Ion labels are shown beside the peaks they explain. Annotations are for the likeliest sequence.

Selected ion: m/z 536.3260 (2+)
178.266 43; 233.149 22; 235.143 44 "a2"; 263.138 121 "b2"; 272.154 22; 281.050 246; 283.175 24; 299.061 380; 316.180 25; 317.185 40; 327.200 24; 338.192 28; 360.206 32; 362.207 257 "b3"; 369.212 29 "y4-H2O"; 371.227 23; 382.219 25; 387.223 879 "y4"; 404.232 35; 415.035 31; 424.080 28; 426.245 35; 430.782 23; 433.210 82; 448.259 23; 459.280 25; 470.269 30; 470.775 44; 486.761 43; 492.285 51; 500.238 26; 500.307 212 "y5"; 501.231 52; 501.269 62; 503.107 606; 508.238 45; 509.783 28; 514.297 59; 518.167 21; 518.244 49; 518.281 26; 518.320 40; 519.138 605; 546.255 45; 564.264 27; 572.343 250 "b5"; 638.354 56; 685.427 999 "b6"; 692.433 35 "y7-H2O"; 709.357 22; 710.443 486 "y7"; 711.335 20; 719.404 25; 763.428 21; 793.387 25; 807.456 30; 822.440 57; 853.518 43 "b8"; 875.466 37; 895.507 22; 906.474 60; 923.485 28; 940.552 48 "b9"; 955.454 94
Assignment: VYVPILPASL [almost certain, 99%]
Mods: none; Precursor mass error: -0.1 ppm; Share of listed intensity explained: 49%; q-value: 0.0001; Measured neutral mass: 1070.637 Da; Order taken from the database: V1-Y2, P4-I5, P7-A8

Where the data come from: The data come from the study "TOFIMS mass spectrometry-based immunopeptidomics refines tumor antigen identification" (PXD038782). The biological source of the sample is Homo sapiens. Sample conditions: extract: HLA ligand immunoaffinity purification; method: Orbitrap Fusion Lumos DDA. Enzyme field: none; sample not digested. The data were collected using CID fragmentation.